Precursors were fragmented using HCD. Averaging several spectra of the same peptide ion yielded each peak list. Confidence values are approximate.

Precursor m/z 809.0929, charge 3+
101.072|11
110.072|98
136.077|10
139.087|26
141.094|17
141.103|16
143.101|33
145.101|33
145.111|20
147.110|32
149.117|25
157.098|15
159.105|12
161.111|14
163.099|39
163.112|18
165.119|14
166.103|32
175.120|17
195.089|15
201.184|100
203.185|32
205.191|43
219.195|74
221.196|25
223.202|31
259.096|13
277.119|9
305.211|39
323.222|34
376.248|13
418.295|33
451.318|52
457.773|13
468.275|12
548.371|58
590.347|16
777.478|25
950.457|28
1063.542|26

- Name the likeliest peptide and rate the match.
  [+304.2054]-IGDEC[+57.0215]ALFEATHGTAPK[+304.2054] - 99%

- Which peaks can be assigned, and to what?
  451.318 (y1) | 548.371 (y2) | 777.478 (y5) | 457.773 (y6 2+) | 418.295 (b1) | 590.347 (b3) | 950.457 (b6) | 1063.542 (b7) | 110.072 (immonium H) | 305.211 (whole tag)